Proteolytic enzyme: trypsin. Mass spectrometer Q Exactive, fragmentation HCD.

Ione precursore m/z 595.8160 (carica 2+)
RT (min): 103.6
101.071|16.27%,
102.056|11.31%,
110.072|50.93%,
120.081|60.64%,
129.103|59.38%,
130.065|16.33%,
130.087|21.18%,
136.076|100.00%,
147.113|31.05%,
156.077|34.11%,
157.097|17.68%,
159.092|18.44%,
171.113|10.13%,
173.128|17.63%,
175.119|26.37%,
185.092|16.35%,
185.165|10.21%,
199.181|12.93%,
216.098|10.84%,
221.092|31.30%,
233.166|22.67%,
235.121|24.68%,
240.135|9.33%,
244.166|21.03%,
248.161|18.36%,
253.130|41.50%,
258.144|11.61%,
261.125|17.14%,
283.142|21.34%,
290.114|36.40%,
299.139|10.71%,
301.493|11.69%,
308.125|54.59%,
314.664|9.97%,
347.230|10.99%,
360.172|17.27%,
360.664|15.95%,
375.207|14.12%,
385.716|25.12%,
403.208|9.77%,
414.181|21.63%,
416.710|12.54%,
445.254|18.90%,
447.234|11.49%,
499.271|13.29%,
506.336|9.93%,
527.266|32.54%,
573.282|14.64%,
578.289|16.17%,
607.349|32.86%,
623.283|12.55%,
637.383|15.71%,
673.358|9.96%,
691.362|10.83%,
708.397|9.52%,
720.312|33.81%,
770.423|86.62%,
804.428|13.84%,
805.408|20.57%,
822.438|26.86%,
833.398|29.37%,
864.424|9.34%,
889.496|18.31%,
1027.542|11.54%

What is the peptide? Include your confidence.
YGSLPGQMLPK
Probability correct: 98%
Other contenders: none

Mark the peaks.
y1 147.113, y2 244.166, y7 770.423, y7(2+) 385.716, b2 221.092, b3 308.125, y1-18 129.103, y1-17 130.087, b3-18 290.114, int GSL-18 240.135, int GSL 258.144, int PGQ 283.142, int PGQM 414.181, int PGQML 527.266, imm(Q) 101.071, imm(Y) 136.076

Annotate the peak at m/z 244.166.
That peak, m/z 244.166, is y2: the last 2 residues (PK), charge 1+.

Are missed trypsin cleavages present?
No site was missed.